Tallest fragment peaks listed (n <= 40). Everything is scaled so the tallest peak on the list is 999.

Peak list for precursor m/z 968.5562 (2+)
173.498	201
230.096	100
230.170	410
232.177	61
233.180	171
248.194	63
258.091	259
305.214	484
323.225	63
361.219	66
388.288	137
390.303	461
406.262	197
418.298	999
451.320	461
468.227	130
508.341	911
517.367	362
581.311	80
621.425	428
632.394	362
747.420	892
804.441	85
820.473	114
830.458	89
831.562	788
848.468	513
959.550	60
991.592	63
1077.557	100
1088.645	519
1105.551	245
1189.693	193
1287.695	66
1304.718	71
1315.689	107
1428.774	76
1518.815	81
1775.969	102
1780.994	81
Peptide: [TMTpro]-IVDDTPC[Carbamidomethyl]PLLGK[TMTpro] (prob. 99%)
Mods: a TMTpro tag on the N-terminus, carbamidomethylation on C7 and a TMTpro tag on K12
Precursor mass error: -0.9 ppm
Share of listed intensity explained: 85%
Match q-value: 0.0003
Organism: Rattus norvegicus
Order not shown by the fragments: P8-L9
Explained peaks:
173.498	201 ?
230.096	100 internal-PC[Carbamidomethyl]-CO
230.170	410 ?
232.177	61 ?
233.180	171 ?
248.194	63 ?
258.091	259 internal-PC[Carbamidomethyl]
305.214	484 tag ion
323.225	63 ?
361.219	66 ?
388.288	137 ?
390.303	461 a1+
406.262	197 ?
418.298	999 b1+
451.320	461 y1+
468.227	130 internal-PC[Carbamidomethyl]PL
508.341	911 y2+
517.367	362 b2+
581.311	80 internal-PC[Carbamidomethyl]PLL
621.425	428 y3+
632.394	362 b3+
747.420	892 b4+
804.441	85 ?
820.473	114 a5+
830.458	89 b5-H2O+
831.562	788 y5+
848.468	513 b5+
959.550	60 p-H2O++
991.592	63 y6+
1077.557	100 a7+
1088.645	519 y7+
1105.551	245 b7+
1189.693	193 y8+
1287.695	66 y9-NH3+
1304.718	71 y9+
1315.689	107 b9+
1428.774	76 b10+
1518.815	81 y11+
1775.969	102 ?
1780.994	81 ?

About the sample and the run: Source organism: Rattus norvegicus. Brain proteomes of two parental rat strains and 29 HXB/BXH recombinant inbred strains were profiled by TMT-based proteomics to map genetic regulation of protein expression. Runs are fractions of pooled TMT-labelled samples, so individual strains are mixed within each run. Sample conditions: material: whole brain. The proteins had been digested by trypsin. Acquisition: HCD on Orbitrap Fusion.